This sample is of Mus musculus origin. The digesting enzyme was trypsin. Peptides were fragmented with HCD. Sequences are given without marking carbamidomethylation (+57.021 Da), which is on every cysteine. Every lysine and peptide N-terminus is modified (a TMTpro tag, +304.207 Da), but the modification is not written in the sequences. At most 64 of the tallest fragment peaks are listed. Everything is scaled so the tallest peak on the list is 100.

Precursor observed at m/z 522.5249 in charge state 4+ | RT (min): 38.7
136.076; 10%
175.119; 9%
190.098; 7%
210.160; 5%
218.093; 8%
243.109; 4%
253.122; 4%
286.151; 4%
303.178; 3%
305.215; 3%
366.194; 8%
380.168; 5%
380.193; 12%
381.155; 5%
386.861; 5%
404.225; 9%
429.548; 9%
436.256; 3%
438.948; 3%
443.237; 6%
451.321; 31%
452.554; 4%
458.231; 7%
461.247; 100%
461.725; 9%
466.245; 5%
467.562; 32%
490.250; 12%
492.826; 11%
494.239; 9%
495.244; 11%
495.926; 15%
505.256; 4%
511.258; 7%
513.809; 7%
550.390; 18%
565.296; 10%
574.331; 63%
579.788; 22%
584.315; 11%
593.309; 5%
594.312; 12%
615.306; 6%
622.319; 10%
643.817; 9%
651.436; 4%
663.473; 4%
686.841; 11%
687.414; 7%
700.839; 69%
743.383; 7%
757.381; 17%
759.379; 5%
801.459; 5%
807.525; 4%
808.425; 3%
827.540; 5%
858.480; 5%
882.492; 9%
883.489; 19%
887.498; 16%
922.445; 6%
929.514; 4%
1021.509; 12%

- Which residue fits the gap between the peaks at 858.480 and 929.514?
  The observed gap, 71.034, agrees with the residue mass of alanine (A), 71.037.

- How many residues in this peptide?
  16 residues.

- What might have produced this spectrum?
  MEGHYVHAGNILGTQR
Certainty: very strong
Alternative assignments: none in contention

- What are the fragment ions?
  y_1 (175.12) | y_2 (303.18) | y_3 (404.23) | y_4 (461.25) | y_5 (574.33) | y_6 (687.41) | y_7 (801.46) | y_8 (858.48) | y_9 (929.51) | b_1 (436.26) | b_2 (565.30) | b_3 (622.32) | b_4 (759.38) | b_4^2+ (380.19) | b_5 (922.45) | b_5^2+ (461.73) | b_6 (1021.51) | b_6^2+ (511.26) | b_7^2+ (579.79) | b_7^3+ (386.86) | b_8^2+ (615.31) | b_9^2+ (643.82) | b_9^3+ (429.55) | b_10^2+ (700.84) | b_10^3+ (467.56) | b_11^2+ (757.38) | b_11^3+ (505.26) | y_2-NH3 (286.15) | y_4-H2O (443.24) | AGN internal (243.11) | HAGN internal (380.17) | imm. Y (136.08) | whole tag (305.22)

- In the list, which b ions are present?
  b1, b2, b3, b4, b5, b6, b7, b8, b9, b10 and b11.

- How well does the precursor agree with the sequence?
  Referenced to the computed m/z of 522.5248, the error is +0.1 ppm.